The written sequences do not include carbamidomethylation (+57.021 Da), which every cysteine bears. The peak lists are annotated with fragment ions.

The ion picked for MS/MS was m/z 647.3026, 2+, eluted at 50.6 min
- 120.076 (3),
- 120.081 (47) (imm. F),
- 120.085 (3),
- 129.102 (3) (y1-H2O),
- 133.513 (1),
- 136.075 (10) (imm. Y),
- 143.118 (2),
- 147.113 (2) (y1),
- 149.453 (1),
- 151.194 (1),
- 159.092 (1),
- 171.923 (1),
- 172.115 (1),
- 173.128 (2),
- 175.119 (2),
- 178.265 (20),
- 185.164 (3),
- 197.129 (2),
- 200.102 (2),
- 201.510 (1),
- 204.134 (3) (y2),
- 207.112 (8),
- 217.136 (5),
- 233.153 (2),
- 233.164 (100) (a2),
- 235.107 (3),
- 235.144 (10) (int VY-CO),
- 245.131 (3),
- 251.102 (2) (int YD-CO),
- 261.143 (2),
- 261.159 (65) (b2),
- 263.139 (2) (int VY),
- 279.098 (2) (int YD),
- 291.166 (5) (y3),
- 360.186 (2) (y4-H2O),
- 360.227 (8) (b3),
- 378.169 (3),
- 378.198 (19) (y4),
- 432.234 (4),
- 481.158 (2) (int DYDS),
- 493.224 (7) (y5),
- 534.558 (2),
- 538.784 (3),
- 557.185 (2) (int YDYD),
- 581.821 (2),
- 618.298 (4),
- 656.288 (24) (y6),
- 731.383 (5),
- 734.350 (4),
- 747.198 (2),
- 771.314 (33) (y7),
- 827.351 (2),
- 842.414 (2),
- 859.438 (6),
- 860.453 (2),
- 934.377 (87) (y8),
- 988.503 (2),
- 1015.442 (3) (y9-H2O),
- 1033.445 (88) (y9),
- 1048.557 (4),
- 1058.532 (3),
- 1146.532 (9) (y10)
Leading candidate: FLVYDYDSSGK
Confidence: 99%
Modified residues: none | Chemical formula: C60H84N12O20 | Theoretical neutral mass: 1292.5925 Da | Precursor error: -1.4 ppm | Bonds covered: 10 of 10

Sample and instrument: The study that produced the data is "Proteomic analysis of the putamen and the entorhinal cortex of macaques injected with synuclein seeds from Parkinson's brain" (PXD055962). Experimental condition: organism: Papio (baboon). The protease here was trypsin. Spectra were recorded on Orbitrap Fusion Lumos using HCD fragmentation.